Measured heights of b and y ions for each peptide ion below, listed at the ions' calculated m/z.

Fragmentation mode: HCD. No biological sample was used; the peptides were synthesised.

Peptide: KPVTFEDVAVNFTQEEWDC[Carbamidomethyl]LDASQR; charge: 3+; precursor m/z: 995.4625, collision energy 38
175.1190  36 (y1+)
226.1550  8 (b2+)
303.1775  14 (y2+)
325.2234  17 (b3+)
390.2096  28 (y3+)
426.2711  7 (b4+)
461.2467  100 (y4+)
573.3395  6 (b5+)
576.2736  39 (y5+)
702.3821  9 (b6+)
817.4091  28 (b7+)
849.3883  57 (y7+)
916.4775  26 (b8+)
964.4153  42 (y8+)
987.5146  41 (b9+)
1086.5830  18 (b10+)
1150.4946  30 (y9+)
1200.6259  11 (b11+)
1279.5372  16 (y10+)
1347.6943  3 (b12+)
1408.5797  11 (y11+)
1536.6383  5 (y12+)
1637.6860  2 (y13+)

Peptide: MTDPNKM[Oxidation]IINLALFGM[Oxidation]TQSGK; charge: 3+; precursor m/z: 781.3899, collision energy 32
147.1128  16 (y1+)
204.1343  9 (y2+)
233.0954  19 (b2+)
291.1663  30 (y3+)
348.1224  21 (b3+)
417.6779  8 (b7++)
419.2249  14 (y4+)
474.2199  18 (b8++)
520.2725  24 (y5+)
530.7619  19 (b9++)
587.7834  77 (b10++)
644.3254  69 (b11++)
679.8440  9 (b12++)
687.3130  21 (b6+)
724.3294  92 (y7+)
834.3484  27 (b7+)
871.3978  100 (y8+)
947.4325  50 (b8+)
984.4819  63 (y9+)
1055.5190  37 (y10+)
1055.5372  37 (y19++)
1060.5166  22 (b9+)
1174.5594  33 (b10+)
1282.6460  16 (y12+)
1358.6807  10 (b12+)

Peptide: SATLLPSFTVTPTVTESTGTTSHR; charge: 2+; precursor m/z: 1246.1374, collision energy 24
373.2082  30 (b4+)
486.2922  28 (b5+)
817.4454  6 (b8+)
1003.4949  100 (y19++)
1017.5615  8 (b10+)
1060.0370  20 (y20++)
1076.4967  10 (y10+)
1118.6093  10 (b11+)
1373.6655  37 (y13+)
1474.7133  28 (y14+)
1573.7816  14 (y15+)
1674.8293  12 (y16+)
1833.9480  5 (b18+)

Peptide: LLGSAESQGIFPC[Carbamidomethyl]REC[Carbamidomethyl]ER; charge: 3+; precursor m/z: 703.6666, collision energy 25
175.1190  1 (y1+)
227.1754  16 (b2+)
284.1969  3 (b3+)
371.2289  1 (b4+)
442.2660  1 (b5+)
503.7133  3 (y7++)
571.3086  1 (b6+)
577.2475  3 (y8++)
633.7896  1 (y9++)
662.3003  6 (y10++)
726.3295  3 (y11++)
769.8456  13 (y12++)
834.3669  13 (y13++)
869.8854  13 (y14++)
913.4014  9 (y15++)
941.9122  100 (y16++)
998.4542  9 (y17++)

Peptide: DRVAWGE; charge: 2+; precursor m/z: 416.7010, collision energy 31
148.0604  100 (y1+)
205.0819  79 (y2+)
272.1353  25 (b2+)
314.6637  1 (b5++)
343.1745  5 (b6++)
371.2037  16 (b3+)
391.1612  4 (y3+)
442.2408  85 (b4+)
628.3202  68 (b5+)
685.3416  66 (b6+)

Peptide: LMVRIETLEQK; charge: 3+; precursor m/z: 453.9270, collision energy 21
147.1128  1 (y1+)
245.1318  8 (b2+)
250.6543  1 (b4++)
259.1526  1 (y4++)
275.1714  3 (y2+)
307.1964  1 (b5++)
309.6765  1 (y5++)
371.7177  2 (b6++)
404.2140  1 (y3+)
422.2415  1 (b7++)
478.7835  1 (b8++)
500.3014  1 (b4+)
508.7904  4 (y8++)
517.2980  2 (y4+)
543.3048  1 (b9++)
558.3246  100 (y9++)
613.3854  1 (b5+)
618.3457  4 (y5+)
623.8448  60 (y10++)
742.4280  1 (b6+)
747.3883  1 (y6+)
843.4757  1 (b7+)
860.4724  1 (y7+)
956.5598  1 (b8+)
1085.6023  1 (b9+)

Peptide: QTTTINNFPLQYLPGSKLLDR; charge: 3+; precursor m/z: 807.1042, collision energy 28
175.1190  8 (y1+)
202.1186  5 (y3++)
230.1135  14 (b2+)
290.1459  2 (y2+)
331.1612  2 (b3+)
394.7349  1 (y7++)
403.2299  3 (y3+)
432.2089  2 (b4+)
443.2613  28 (y8++)
499.8033  6 (y9++)
516.3140  4 (y4+)
545.2930  2 (b5+)
581.3350  3 (y10++)
644.4090  1 (y5+)
645.3643  5 (y11++)
659.3359  1 (b6+)
701.9062  3 (y12++)
731.4410  2 (y6+)
750.4327  44 (y13++)
773.3788  2 (b7+)
788.4625  6 (y7+)
823.9669  18 (y14++)
880.9883  10 (y15++)
885.5153  100 (y8+)
920.4472  4 (b8+)
938.0098  33 (y16++)
994.5518  9 (y17++)
998.5993  17 (y9+)
1045.0757  7 (y18++)
1095.5995  11 (y19++)
1130.5841  1 (b10+)
1146.1233  1 (y20++)
1161.6626  17 (y10+)
1258.6426  2 (b11+)
1289.7212  7 (y11+)
1402.8053  4 (y12+)
1499.8580  16 (y13+)

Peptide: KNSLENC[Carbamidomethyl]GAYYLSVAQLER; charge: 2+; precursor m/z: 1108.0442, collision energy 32
175.1190  45 (y1+)
243.1452  19 (b2+)
304.1616  14 (y2+)
330.1772  12 (b3+)
417.2456  17 (y3+)
443.2613  7 (b4+)
545.3042  24 (y4+)
572.3038  27 (b5+)
616.3413  57 (y5+)
686.3468  11 (b6+)
715.4097  22 (y6+)
802.4418  83 (y7+)
846.3774  7 (b7+)
915.5258  61 (y8+)
974.4360  12 (b9+)
1078.5891  84 (y9+)
1137.4994  16 (b10+)
1241.6525  87 (y10+)
1300.5626  10 (b11+)
1312.6896  27 (y11+)
1369.7111  100 (y12+)
1413.6467  12 (b12+)
1529.7417  65 (y13+)
1643.7847  84 (y14+)
1772.8273  46 (y15+)
1885.9113  11 (y16+)
1972.9434  15 (y17+)

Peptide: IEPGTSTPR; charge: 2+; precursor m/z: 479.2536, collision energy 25
243.1339  17 (b2+)
272.1717  1 (y2+)
309.6639  1 (y6++)
340.1867  1 (b3+)
358.1903  100 (y7++)
373.2194  1 (y3+)
422.7116  1 (y8++)
460.2514  2 (y4+)
561.2991  1 (y5+)
618.3206  3 (y6+)
715.3734  33 (y7+)
844.4159  1 (y8+)

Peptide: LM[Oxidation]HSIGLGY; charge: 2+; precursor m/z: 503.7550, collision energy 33
182.0812  100 (y1+)
239.1026  87 (y2+)
261.1267  2 (b2+)
328.1653  1 (b6++)
352.1867  2 (y3+)
398.1856  8 (b3+)
413.2180  1 (b8++)
485.2177  18 (b4+)
598.3018  7 (b5+)
609.3243  1 (y6+)
655.3232  38 (b6+)
768.4073  16 (b7+)
825.4287  11 (b8+)